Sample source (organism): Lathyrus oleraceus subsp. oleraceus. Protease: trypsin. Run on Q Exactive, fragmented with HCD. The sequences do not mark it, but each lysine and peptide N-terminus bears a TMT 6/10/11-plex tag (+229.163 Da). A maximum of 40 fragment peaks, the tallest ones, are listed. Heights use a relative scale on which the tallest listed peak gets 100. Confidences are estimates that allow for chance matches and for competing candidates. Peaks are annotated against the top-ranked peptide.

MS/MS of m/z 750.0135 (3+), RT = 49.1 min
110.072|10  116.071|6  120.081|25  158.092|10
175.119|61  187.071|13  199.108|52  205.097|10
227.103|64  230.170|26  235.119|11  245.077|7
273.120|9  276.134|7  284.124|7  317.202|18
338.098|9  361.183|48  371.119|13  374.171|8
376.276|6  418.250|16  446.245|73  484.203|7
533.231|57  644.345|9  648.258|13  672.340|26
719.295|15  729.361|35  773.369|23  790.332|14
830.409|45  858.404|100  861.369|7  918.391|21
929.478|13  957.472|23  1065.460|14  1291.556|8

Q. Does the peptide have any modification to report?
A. No modification to report.

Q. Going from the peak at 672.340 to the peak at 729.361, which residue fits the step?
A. Taking the difference yields 57.021, in agreement with glycine (G), residue mass 57.021.

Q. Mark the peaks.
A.
y1 +R	175.12
y3 +AD	361.18
y5 +GD	533.23
y6 +D	648.26
y7 +A	719.30
y8 +A	790.33
y9 +A	861.37
y10 +G	918.39
y11 +F	1065.46
y13 +PE	1291.56
b1 +S	317.20
b2 +E	446.25
b4 +PE	672.34
b5 +G	729.36
b6 +E	858.40
b7 +V	957.47
y1-NH3	158.09
y2-NH3	273.12
a2	418.25
a4	644.35
a6	830.41
a7	929.48
int EG	187.07
int EP-CO	199.11
int FG	205.10
int EP	227.10
int FGA	276.13
int PEG	284.12
int PEF	374.17
immonium F	120.08
cleaved tag	230.17

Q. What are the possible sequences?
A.
  SEPEGEVPEFGAAADGDADR | 0.99

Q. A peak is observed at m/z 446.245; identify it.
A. The peak at m/z 446.245 is assigned to b2, which represents the first 2 residues (SE), charge 1+.

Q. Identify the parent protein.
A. Phosphoglucomutase, cytoplasmic (PGM1, Q9SM60, Pisum sativum), residues 286 to 305 (other genes whose proteins hold it: 1).

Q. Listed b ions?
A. b1, b2, b4, b5, b6 and b7.

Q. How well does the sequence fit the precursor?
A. The theoretical m/z is 750.0116, which gives an error of +2.5 ppm.